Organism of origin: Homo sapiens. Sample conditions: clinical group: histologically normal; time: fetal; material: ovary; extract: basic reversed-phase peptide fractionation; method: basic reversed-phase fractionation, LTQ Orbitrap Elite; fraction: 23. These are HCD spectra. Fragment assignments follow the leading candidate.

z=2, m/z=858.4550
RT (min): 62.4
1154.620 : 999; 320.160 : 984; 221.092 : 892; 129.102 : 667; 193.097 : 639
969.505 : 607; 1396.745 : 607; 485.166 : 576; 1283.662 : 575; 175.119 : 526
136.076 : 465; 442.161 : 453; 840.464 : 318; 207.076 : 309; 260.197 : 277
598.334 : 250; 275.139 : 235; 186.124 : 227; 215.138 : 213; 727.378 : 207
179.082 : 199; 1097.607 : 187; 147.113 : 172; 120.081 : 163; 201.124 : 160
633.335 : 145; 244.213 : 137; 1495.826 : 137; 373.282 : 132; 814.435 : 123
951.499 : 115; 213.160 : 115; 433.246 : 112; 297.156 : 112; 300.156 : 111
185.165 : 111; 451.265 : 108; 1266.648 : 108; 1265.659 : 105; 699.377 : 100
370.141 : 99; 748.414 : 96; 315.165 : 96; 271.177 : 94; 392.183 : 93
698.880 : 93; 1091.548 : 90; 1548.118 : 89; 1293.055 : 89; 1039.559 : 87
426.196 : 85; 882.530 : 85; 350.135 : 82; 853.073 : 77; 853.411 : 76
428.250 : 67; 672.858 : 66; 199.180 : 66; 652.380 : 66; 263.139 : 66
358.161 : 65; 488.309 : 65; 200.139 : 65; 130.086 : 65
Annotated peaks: 175.119 [y1 +R], 451.265 [y3 +YL], 598.334 [y4 +F], 727.378 [y5 +E], 840.464 [y6 +L], 969.505 [y7 +E], 1097.607 [y8 +K], 1154.620 [y9 +G], 1283.662 [y10 +E], 1396.745 [y11 +L], 698.880 [y11²⁺], 1495.826 [y12 +V], 748.414 [y12²⁺], 221.092 [b2 +GY], 320.160 [b3 +V], 433.246 [b4 +L], 1265.659 [b11], 271.177 [y2-NH3], 951.499 [y7-H2O], 1266.648 [y10-NH3], 193.097 [a2], 185.165 [int. VL-CO], 186.124 [int. GK], 213.160 [int. VL], 263.139 [int. YV], 297.156 [int. EGK-H2O], 300.156 [int. LEG], 315.165 [int. EGK], 428.250 [int. LEGK], 120.081 [imm F], 136.076 [imm Y], 699.377 [y11²⁺ 13C]
Interpretation: GYVLEGKELEFYLR
How sure: secure, 99%
Could also be: none in contention
Elemental formula: C81H122N18O23; Precursor error: +1.4 ppm; Matched intensity: 64%; Organism: Homo sapiens; Stretches of unproven order: G1-Y2, Y12-L13